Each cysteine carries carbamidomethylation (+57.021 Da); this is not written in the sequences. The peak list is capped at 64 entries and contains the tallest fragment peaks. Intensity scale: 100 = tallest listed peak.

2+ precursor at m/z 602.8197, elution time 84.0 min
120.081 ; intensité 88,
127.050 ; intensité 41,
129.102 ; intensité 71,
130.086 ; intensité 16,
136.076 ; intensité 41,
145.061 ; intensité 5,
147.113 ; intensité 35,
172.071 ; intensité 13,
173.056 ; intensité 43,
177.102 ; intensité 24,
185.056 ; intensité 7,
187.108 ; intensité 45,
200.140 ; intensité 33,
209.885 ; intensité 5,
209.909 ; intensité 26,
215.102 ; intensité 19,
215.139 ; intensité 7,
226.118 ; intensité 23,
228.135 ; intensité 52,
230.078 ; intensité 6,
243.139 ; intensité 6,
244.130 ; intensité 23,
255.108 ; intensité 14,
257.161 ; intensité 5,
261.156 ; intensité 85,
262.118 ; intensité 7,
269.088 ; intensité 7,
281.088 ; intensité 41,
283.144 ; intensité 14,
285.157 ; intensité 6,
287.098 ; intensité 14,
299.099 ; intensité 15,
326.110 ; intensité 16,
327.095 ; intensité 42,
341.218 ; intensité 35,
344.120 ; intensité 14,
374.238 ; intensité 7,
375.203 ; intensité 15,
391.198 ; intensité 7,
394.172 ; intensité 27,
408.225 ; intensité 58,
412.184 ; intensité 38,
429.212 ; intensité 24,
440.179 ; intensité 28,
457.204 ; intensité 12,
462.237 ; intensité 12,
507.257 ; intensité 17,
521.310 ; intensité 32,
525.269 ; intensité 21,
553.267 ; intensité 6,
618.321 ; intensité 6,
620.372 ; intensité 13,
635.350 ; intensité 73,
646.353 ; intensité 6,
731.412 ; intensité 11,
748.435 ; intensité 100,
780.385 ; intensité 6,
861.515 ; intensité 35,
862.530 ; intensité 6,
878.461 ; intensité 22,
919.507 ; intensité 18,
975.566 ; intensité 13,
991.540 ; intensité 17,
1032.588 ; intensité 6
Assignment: GN[+0.9840]GNLLNLFNK
Conf.: 98%
Mods: deamidation on N2; Theoretical neutral mass: 1203.6248 Da; Precursor mass error: +0.1 ppm; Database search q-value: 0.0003; Protein: Aminotransferase, alanine--glyoxylate transaminase (CD630_25320, Q182L9); Residues: 367-377; Taxon: Clostridioides difficile; Observed mass: 1203.625 Da
Explained peaks: 147.113 is y(1), 261.156 is y(2), 408.225 is y(3), 521.310 is y(4), 635.350 is y(5), 748.435 is y(6), 861.515 is y(7), 975.566 is y(8), 1032.588 is y(9), 173.056 is b(2), 230.078 is b(3), 344.120 is b(4), 457.204 is b(5), 129.102 is y(1)-H2O, 130.086 is y(1)-NH3, 244.130 is y(2)-NH3, 391.198 is y(3)-NH3, 618.321 is y(5)-NH3, 731.412 is y(6)-NH3, 326.110 is b(4)-H2O, 327.095 is b(4)-NH3, 440.179 is b(5)-NH3, 553.267 is b(6)-NH3, 780.385 is b(8)-NH3, 145.061 is a(2), 429.212 is a(5), 172.071 is int GN, 200.140 is int NL-CO, 228.135 is int NL, 262.118 is int FN, 285.157 is int GNL, 287.098 is int N[+0.9840]GN, 341.218 is int NLL, 375.203 is int NLF, 120.081 is imm. F

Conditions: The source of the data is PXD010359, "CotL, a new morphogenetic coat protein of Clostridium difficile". The sample comes from Clostridioides difficile 630. The sample: strain: 630; material: spores; extract: total spore proteins, urea 8 M. Protease: trypsin. Data were collected with HCD fragmentation on Q Exactive HF.